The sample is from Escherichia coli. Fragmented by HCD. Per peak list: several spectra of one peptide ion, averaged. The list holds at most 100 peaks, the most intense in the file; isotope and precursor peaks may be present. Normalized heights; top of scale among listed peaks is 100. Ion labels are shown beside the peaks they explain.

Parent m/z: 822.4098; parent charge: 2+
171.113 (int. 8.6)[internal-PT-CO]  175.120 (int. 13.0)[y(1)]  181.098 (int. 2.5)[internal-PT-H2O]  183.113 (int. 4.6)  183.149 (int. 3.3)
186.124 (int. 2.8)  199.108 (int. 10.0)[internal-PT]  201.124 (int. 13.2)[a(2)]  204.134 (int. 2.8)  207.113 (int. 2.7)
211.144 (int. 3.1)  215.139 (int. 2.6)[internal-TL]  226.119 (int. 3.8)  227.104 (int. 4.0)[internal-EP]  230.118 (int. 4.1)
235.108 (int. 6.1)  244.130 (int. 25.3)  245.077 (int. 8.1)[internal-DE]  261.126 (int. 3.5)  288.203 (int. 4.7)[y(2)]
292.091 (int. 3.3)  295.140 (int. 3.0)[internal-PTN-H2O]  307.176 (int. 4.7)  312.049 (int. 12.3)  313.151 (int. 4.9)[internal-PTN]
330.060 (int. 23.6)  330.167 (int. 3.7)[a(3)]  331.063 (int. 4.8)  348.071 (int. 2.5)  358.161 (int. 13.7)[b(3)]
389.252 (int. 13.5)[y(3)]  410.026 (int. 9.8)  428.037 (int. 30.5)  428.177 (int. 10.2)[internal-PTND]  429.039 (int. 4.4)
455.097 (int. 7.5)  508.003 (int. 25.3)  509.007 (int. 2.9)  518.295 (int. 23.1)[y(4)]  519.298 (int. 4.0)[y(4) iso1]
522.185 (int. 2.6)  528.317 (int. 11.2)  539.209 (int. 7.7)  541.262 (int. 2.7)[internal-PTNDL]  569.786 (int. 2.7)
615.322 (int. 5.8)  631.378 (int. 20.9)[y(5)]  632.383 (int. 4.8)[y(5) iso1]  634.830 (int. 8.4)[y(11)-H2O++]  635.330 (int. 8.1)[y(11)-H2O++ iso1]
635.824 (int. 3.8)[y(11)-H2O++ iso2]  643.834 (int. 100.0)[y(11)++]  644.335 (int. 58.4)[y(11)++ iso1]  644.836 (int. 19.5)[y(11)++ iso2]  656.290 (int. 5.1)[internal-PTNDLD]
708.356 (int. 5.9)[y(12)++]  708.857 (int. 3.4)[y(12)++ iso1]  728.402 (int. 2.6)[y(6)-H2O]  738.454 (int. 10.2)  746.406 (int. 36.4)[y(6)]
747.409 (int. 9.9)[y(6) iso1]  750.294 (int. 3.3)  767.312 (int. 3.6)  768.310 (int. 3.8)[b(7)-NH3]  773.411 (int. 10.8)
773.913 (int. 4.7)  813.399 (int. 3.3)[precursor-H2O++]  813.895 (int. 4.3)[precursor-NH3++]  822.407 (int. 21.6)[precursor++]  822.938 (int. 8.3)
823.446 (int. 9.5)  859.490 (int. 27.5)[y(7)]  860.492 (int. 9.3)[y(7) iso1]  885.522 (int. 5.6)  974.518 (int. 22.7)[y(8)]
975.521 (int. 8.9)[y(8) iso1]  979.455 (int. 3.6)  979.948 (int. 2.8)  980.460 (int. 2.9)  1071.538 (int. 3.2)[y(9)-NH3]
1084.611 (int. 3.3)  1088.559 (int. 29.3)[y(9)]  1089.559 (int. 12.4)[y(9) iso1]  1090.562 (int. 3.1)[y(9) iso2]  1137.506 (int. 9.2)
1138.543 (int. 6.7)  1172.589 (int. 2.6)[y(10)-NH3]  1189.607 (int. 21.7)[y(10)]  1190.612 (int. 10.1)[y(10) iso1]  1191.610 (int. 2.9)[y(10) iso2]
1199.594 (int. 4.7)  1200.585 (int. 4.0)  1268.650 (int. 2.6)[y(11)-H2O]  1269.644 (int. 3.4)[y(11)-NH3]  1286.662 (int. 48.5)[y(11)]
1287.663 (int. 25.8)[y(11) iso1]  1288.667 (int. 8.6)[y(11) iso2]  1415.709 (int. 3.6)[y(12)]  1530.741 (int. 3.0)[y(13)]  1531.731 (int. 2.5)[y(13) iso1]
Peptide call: LDEPTNDLDIETLR - 99%
Mods: none
Formula: C69H114N18O28
Matched intensity: 69%
Bond coverage: 13 of 13